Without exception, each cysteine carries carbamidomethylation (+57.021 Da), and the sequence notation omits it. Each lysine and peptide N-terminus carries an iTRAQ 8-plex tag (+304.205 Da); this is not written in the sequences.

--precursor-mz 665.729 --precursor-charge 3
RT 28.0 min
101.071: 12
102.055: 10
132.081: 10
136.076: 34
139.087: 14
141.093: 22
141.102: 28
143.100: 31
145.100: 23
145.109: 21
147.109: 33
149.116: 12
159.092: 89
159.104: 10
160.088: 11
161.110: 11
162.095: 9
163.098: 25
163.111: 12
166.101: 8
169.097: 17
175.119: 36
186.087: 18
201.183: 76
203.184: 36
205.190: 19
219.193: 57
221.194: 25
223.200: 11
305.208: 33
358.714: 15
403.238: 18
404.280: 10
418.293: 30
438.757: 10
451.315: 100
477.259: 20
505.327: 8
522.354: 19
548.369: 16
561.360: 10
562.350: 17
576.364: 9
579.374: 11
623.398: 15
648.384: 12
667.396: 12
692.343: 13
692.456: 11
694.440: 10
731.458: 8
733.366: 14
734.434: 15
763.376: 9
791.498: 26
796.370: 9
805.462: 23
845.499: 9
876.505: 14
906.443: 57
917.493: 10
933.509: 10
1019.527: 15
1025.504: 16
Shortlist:
#1 TGLSAAAGQELLQK [very strong, 99%]
PTMs: only the fixed ones | Molecular formula: C73[13C]14H151N23[15N]2O27 | Calculated mass: 1994.1622 Da | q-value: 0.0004 | Protein: N-acetylmuramic acid 6-phosphate etherase (murQ, B0JQG3) | Protein positions: 277-290 | Species: Microcystis aeruginosa | Stretches of unproven order: T1-L3, S4-A5, G8-L11
Annotated peaks: 451.315 -> y1 +K | 579.374 -> y2 +Q | 692.456 -> y3 +L | 576.364 -> b3 +TGL | 734.434 -> b5 +SA | 805.462 -> b6 +A | 876.505 -> b7 +A | 561.360 -> y2-H2O | 562.350 -> y2-NH3 | 548.369 -> a3 | 101.071 -> immonium Q | 102.055 -> immonium E
Likely co-fragmented peptide: GDGTGVDIWPATAK, 3+, precursor 666.03. Ions: 477.259 -> b2 | 522.354 -> y2 | 623.398 -> y3 | 692.343 -> b5 | 694.440 -> y4 | 906.443 -> b7 | 1019.527 -> b8

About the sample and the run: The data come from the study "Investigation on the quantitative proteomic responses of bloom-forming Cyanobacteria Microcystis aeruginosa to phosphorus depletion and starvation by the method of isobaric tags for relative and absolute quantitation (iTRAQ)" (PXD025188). Sample source (organism): Microcystis aeruginosa. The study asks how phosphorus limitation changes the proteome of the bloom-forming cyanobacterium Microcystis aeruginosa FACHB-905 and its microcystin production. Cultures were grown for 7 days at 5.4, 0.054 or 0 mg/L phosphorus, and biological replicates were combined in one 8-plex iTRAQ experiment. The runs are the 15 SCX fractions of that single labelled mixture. The proteins underwent trypsin digestion. Acquisition details: instrument Q Exactive HF, fragmentation HCD.